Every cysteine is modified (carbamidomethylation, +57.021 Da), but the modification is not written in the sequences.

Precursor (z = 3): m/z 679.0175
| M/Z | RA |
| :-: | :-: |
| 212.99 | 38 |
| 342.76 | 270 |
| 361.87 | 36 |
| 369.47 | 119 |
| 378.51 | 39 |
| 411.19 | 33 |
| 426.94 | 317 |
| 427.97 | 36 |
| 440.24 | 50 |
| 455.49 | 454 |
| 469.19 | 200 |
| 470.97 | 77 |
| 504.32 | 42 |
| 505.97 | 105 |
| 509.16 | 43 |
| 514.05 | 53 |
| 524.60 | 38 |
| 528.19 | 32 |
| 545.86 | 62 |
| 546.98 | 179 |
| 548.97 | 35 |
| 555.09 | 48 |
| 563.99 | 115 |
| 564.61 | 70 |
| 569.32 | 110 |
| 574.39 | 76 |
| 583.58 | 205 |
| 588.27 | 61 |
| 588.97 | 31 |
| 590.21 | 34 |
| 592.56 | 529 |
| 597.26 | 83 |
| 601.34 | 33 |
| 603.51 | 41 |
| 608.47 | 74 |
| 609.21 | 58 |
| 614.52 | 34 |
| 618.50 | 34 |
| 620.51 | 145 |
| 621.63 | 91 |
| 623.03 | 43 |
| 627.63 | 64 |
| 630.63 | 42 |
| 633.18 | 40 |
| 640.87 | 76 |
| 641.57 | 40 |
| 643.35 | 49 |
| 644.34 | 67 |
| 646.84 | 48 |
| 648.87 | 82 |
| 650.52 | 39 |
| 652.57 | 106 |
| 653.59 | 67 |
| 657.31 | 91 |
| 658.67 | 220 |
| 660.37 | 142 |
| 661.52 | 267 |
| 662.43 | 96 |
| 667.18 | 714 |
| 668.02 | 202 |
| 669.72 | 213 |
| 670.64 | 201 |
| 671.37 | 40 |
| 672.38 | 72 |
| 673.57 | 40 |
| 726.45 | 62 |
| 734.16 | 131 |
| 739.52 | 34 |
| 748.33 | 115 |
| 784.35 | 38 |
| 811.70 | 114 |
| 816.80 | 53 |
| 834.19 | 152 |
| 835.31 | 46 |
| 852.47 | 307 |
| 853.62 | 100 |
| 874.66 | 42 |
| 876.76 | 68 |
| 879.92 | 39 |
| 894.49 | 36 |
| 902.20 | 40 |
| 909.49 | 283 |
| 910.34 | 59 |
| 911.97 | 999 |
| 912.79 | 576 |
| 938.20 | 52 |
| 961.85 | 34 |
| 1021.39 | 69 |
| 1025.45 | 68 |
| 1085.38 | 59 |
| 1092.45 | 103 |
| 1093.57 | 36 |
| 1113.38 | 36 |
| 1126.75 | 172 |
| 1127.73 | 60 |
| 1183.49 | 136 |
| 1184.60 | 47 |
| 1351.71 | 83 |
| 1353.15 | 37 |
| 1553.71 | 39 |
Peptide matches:
#1 IVAERPGTNSTGPAPM(ox)APPR [favoured, 70%]
#2 IVAERPGTNSTGP(ox)APMAPPR [outside chance, 15%]
#3 IVAERPGTNSTGPAP(ox)MAPPR [outside chance, 10%]
Protein match: Transcription intermediary factor 1-beta (TRIM28, Q13263); Protein positions: 408-427; Taxon: Homo sapiens; Neutral mass: 2034.031 Da
Peak assignments under the best match: y6^2+ 342.76, y8^2+ 426.94, y4 440.24, y9^2+ 455.49, y10^2+ 505.97, b11^2+ 563.99, b5 569.32, b12-H2O^2+ 583.58, b12^2+ 592.56, b13^2+ 640.87, y13^2+ 657.31, y15^2+ 734.16, y16^2+ 811.70, b17^2+ 834.19, y8 852.47, y8 isotope 853.62, y9 909.49, y9 isotope 910.34, y18^2+ 911.97, b10 1025.45, b11 1126.75, b11 isotope 1127.73, b12 1183.49, b12 isotope 1184.60, b14 1351.71

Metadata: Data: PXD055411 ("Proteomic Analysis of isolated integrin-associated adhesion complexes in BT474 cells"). Biological source: Homo sapiens. Instrument used: LTQ FT. Low-resolution MS/MS; allow 0.5 m/z on fragment masses.